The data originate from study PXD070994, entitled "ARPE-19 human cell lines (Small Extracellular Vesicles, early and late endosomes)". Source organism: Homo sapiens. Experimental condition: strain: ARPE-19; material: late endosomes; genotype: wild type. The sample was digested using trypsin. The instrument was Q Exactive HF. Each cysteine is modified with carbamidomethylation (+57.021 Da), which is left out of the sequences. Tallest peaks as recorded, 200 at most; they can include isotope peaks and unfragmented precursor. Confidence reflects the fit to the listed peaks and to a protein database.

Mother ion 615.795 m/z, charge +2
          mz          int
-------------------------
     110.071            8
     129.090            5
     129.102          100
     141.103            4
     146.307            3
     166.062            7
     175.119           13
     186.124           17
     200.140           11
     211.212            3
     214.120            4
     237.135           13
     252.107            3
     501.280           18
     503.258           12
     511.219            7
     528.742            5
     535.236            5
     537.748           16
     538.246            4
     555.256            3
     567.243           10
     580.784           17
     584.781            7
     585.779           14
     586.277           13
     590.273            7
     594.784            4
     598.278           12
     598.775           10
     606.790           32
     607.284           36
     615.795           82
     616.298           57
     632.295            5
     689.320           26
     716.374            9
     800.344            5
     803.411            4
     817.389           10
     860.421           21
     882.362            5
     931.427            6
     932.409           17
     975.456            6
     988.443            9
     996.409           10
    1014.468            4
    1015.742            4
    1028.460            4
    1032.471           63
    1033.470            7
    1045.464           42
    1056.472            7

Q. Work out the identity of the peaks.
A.
* 175.119 = y(1) +R
* 503.258 = y(5)
* 632.295 = y(6) +E
* 689.320 = y(7) +G
* 817.389 = y(8) +Q
* 931.427 = y(9) +N
* 988.443 = y(10) +G
* 1045.464 = y(11) +G
* 186.124 = b(2) +GK
* 1056.472 = b(12)
* 528.742 = b(12)^2+
* 800.344 = y(8)-NH3
* 606.790 = prec-H2O^2+
* 607.284 = prec-NH3^2+
* 615.795 = prec^2+
* 616.298 = prec^2+ isotope

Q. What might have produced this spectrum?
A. GKGGNQGEGAAER (prob. 99%)

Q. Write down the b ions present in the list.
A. b2 and b12.